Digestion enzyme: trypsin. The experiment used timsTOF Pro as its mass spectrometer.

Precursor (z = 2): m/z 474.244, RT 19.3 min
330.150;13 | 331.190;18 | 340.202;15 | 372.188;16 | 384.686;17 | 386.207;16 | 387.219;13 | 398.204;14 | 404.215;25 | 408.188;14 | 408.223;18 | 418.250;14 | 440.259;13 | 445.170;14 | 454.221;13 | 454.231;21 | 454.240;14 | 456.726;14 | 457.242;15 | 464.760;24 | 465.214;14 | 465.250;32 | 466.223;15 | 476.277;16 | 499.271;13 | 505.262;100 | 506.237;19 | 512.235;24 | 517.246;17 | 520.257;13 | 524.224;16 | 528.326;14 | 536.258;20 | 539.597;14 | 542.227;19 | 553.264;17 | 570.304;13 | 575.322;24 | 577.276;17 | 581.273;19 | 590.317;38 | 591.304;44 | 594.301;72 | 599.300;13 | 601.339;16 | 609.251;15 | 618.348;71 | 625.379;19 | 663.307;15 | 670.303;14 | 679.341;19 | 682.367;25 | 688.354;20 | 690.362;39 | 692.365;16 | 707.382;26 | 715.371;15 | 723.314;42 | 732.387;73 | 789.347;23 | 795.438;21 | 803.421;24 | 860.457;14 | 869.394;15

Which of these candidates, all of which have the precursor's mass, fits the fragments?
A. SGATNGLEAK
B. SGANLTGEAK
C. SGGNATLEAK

It is B, SGANLTGEAK. Number of matched b and y ions: 3 for A, 6 for B and 2 for C.

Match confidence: very high
Fragment ions: 386.207 is y4-H2O, 404.215 is y4, 505.262 is y5, 618.348 is y6, 715.371 is y7-NH3, 732.387 is y7, 803.421 is y8, 860.457 is y9